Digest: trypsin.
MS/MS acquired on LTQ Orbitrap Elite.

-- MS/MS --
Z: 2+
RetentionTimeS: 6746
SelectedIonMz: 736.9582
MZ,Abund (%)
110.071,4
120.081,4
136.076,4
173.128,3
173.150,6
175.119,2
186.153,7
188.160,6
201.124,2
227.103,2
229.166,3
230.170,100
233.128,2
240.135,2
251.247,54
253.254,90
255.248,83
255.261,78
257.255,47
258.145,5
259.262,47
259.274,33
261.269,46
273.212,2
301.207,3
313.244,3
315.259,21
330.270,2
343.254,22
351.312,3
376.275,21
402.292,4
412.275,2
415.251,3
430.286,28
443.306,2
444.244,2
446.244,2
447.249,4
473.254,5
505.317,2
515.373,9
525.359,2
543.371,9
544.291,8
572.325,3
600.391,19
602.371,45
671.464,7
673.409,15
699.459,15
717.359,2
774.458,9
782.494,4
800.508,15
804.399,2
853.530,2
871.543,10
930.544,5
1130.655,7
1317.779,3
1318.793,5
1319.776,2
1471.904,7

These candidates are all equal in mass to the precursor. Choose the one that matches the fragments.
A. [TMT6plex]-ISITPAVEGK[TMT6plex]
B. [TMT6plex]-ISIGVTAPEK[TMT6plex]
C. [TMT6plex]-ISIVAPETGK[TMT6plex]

Option B.

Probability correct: 99%
Peak identities: 230.170: whole tag, 240.135: SIG-H2O internal, 258.145: SIG internal, 315.259: a1+, 343.254: b1+, 376.275: y1+, 402.292: a2+, 412.275: b2-H2O+, 430.286: b2+, 505.317: y2+, 515.373: a3+, 525.359: b3-H2O+, 543.371: b3+, 600.391: b4+, 602.371: y3+, 671.464: a5+, 673.409: y4+, 699.459: b5+, 774.458: y5+, 782.494: b6-H2O+, 800.508: b6+, 853.530: b7-H2O+, 871.543: b7+, 930.544: y7+, 1130.655: y9+